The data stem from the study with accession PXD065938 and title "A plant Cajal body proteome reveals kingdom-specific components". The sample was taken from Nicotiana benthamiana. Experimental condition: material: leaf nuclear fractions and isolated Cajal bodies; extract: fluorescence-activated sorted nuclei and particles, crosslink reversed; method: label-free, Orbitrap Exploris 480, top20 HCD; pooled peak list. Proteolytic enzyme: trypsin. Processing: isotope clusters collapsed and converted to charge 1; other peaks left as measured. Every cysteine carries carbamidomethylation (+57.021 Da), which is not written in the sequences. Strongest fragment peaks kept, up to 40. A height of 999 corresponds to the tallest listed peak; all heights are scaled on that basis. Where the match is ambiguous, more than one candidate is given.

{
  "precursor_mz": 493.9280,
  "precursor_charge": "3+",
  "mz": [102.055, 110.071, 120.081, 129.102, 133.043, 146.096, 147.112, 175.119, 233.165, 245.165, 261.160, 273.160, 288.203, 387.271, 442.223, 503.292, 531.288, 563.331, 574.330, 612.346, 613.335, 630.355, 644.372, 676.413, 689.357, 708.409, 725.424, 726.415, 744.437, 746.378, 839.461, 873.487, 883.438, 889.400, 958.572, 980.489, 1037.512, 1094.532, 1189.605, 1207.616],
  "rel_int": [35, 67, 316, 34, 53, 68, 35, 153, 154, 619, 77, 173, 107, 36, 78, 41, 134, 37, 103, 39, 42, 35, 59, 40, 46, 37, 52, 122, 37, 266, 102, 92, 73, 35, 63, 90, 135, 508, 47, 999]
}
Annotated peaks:
- 110.071: imm. H
- 120.081: imm. F
- 146.096: a1
- 175.119: y1
- 245.165: a2
- 273.160: b2
- 442.223: y9(2+)
- 503.292: y5
- 574.330: y6
- 689.357: y7
- 746.378: y8
- 883.438: y9
- 980.489: y10
- 1037.512: y11
- 1094.532: y12
- 1189.605: y13-18
- 1207.616: y13
Hits:
1. [Delta:H(2)C(2)]-FVIGGPHGDAGLTGR (0.75)